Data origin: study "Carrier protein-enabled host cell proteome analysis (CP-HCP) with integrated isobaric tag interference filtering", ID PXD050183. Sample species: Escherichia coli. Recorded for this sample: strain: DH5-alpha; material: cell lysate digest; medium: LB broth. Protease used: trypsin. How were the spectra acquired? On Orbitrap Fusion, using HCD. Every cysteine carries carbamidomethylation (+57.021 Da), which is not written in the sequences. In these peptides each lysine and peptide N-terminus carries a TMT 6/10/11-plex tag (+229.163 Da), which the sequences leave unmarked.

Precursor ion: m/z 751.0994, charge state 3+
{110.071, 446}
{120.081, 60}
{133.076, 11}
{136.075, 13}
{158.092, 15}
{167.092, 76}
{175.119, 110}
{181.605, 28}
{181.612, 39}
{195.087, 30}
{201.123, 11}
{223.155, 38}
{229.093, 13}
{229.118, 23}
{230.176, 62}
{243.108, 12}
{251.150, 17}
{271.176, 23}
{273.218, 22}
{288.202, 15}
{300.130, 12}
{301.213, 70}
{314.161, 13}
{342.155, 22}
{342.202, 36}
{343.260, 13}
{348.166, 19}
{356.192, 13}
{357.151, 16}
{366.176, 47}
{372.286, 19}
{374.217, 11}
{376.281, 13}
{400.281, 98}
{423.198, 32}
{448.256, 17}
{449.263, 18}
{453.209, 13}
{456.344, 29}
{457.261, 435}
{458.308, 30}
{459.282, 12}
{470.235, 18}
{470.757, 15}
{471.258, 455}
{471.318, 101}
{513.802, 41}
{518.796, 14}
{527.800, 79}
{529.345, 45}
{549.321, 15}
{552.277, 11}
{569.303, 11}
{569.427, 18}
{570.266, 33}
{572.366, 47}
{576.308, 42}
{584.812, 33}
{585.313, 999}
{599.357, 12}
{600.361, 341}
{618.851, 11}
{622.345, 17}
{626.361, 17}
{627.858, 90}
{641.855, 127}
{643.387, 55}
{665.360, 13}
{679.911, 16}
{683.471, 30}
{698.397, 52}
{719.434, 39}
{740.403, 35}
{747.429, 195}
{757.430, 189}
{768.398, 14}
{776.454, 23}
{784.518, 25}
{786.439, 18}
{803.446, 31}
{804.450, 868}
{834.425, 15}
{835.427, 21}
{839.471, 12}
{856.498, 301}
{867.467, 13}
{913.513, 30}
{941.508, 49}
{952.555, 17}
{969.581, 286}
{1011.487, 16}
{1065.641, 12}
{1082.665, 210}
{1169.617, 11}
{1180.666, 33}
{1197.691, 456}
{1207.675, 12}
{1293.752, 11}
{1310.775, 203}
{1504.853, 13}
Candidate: AVAEFGHIDILVNNAGLIR
Match probability: 99%
Modified residues: only the fixed ones
Molecular formula: C99[13C]4H168N27[15N]O28
Mass error: +3.4 ppm
Explained intensity: 84%
Bonds covered: 17 of 18
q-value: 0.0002
Source protein: 2-dehydro-3-deoxy-D-gluconate 5-dehydrogenase (kduD, P37769)
Position in protein: 79-97
Ions assigned:
175.119	y1+
288.202	y2+
458.308	y4+
529.345	y5+
643.387	y6+
757.430	y7+
856.498	y8+
969.581	y9+
1082.665	y10+
1197.691	y11+
599.357	y11++
1310.775	y12+
1504.853	y14+
301.213	b1+
400.281	b2+
471.318	b3+
600.361	b4+
747.429	b5+
804.450	b6+
941.508	b7+
471.258	b7++
527.800	b8++
1169.617	b9+
585.313	b9++
641.855	b10++
698.397	b11++
158.092	y1-NH3+
271.176	y2-NH3+
626.361	y6-NH3+
740.403	y7-NH3+
839.471	y8-NH3+
952.555	y9-NH3+
1065.641	y10-NH3+
1180.666	y11-NH3+
1293.752	y12-NH3+
786.439	b6-H2O+
518.796	b8-H2O++
576.308	b9-H2O++
372.286	a2+
572.366	a4+
719.434	a5+
776.454	a6+
913.513	a7+
167.092	int. GH-CO
195.087	int. GH
201.123	int. ID-CO
223.155	int. HI-CO
229.093	int. NN
229.118	int. ID
243.108	int. NAG
251.150	int. HI
300.130	int. NNA
342.155	int. FGH
342.202	int. IDI
356.192	int. NAGL
357.151	int. NNAG
366.176	int. HID
423.198	int. GHID
110.071	H immonium
120.081	F immonium